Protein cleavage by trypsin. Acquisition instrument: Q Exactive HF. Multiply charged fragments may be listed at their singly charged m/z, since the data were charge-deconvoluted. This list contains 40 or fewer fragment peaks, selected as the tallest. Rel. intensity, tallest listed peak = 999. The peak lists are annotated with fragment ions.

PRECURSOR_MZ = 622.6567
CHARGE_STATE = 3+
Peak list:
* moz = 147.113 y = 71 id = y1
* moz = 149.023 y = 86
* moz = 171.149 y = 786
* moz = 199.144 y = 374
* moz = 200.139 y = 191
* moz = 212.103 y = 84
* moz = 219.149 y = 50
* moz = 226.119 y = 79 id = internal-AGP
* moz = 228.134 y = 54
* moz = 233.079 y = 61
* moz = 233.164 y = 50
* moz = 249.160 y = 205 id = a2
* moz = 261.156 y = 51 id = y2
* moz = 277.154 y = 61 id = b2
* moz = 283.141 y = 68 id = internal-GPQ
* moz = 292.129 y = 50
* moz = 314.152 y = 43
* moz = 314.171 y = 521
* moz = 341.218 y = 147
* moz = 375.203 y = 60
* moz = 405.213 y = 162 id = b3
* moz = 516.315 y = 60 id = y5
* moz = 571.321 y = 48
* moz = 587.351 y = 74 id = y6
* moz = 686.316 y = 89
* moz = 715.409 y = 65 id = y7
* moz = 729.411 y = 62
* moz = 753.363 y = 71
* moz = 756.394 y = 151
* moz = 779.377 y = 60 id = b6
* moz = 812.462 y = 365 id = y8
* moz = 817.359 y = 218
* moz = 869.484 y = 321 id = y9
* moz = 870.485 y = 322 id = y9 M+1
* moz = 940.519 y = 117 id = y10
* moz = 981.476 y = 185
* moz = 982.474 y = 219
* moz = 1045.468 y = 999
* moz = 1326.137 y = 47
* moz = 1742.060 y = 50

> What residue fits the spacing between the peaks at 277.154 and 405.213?
Difference 128.059, in line with glutamine (Q) (residue mass 128.059).

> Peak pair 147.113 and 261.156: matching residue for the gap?
The step is 114.043; asparagine (N) has residue mass 114.043 and matches it.

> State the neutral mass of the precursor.
1864.948 Da. Working: subtract the proton mass 1.00728 from the m/z, then multiply by 3.

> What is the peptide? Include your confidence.
- LYQYPNFAGPQAALANK - confident